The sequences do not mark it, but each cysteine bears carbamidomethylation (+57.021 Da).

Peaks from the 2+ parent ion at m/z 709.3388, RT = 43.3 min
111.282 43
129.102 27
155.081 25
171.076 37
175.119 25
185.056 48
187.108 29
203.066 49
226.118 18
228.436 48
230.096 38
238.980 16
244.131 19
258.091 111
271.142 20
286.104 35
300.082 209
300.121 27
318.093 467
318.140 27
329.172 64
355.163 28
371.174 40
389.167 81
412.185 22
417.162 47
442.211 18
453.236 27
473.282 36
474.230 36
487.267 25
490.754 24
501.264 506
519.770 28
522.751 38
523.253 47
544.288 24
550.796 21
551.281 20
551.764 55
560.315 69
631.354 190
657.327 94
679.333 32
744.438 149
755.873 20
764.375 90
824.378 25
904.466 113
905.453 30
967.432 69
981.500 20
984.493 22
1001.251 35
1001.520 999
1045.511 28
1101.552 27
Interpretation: DSDVPCIASGQLR [99%]
Modified residues: only the fixed ones
Calculated mass: 1416.6667 Da
Precursor error: -2.6 ppm
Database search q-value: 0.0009
Protein match: Scavenger receptor cysteine-rich type 1 protein M130 (Cd163, A0A0G2JVY2)
Position in protein: 710-722
Organism: Rattus norvegicus
Neutral mass: 1416.663 Da
Ions assigned: y1 = 175.119 | y4 = 473.282 | y5 = 560.315 | y6 = 631.354 | y7 = 744.438 | y8 = 904.466 | y9 = 1001.520 | y9++ = 501.264 | y10++ = 550.796 | b2 = 203.066 | b3 = 318.093 | b4 = 417.162 | y9-NH3 = 984.493 | b2-H2O = 185.056 | b3-H2O = 300.082 | a4 = 389.167 | internal PC-CO = 230.096 | internal PC = 258.091 | internal PCI = 371.174 | internal PCIA = 442.211

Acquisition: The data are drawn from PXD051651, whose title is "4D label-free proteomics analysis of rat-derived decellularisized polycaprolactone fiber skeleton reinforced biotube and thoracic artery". The sample under study is from Rattus norvegicus. Sample conditions: material: decellularized polycaprolactone fiber reinforced biotube. For digestion, trypsin was used. The peptide ions were fragmented by HCD; the mass spectrometer was Orbitrap Fusion.